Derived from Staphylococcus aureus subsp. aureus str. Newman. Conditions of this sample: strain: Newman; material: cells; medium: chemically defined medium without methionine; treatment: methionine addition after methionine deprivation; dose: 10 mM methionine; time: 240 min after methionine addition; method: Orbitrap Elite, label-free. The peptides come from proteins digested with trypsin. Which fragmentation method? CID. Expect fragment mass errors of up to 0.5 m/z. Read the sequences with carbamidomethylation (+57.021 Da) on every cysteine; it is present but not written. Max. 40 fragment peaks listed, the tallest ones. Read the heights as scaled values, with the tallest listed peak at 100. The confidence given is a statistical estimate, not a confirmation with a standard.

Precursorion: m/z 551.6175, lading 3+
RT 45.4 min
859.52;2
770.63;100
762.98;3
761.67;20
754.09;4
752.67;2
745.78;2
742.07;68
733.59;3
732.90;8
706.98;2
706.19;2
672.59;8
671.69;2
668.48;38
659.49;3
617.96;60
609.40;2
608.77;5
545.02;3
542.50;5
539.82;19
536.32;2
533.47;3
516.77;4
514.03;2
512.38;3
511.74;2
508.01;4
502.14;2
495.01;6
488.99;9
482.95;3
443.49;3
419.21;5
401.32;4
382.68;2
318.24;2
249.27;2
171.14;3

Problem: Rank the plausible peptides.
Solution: IGFTPDEEIGRGPHK
Match probability: 99%

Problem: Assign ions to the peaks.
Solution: y(9)++ 511.74, y(11)++ 617.96, y(12)++ 668.48, y(13)++ 742.07, y(14)++ 770.63, b(2) 171.14, b(3) 318.24, b(4) 419.21, b(14)++ 754.09, y(12)-H2O++ 659.49, y(13)-H2O++ 732.90, y(13)-H2O+++ 488.99, y(14)-H2O++ 761.67, b(4)-H2O 401.32

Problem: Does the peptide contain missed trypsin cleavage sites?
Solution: 1 skipped, after R11.

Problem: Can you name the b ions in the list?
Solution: b2, b3, b4 and b14.

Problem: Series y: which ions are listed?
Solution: y9, y11, y12, y13 and y14.